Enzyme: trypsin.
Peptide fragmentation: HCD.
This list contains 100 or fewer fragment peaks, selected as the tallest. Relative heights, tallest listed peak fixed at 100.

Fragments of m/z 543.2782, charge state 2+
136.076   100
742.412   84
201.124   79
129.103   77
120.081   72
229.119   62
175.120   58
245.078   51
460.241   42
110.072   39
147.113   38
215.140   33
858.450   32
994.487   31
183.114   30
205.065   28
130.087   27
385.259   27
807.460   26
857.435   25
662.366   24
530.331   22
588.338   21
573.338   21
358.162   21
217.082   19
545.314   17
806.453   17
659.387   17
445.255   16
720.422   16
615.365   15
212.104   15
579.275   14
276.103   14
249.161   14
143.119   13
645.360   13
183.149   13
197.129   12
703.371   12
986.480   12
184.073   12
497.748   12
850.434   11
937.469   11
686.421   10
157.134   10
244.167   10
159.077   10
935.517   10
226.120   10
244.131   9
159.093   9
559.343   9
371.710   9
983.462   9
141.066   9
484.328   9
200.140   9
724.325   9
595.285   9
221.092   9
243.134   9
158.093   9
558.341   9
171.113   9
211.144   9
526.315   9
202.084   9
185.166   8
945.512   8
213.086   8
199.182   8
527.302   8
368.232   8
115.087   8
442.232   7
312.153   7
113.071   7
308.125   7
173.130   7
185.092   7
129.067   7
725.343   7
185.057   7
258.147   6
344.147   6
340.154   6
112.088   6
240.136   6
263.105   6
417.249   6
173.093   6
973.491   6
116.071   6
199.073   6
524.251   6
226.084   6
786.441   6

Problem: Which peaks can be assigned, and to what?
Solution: 175.120 -> y1 +R | 417.249 -> y3 +LE | 530.331 -> y4 +L | 645.360 -> y5 +D | 742.412 -> y6 +P | 371.710 -> y6++ | 857.435 -> y7 +D | 986.480 -> y8 +E | 229.119 -> b2 +VE | 344.147 -> b3 +D | 158.093 -> y1-NH3 | 201.124 -> a2 | 112.088 -> R-NH3 immonium

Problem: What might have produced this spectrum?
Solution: VEDPDLLER, 99%

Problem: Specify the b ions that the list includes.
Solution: b2 and b3.

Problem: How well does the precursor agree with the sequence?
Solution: The calculated m/z comes out at 543.2773, for an error of +1.7 ppm.

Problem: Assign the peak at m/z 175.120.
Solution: The ion observed at m/z 175.120 is y1. It represents the last residue (R), charge 1+.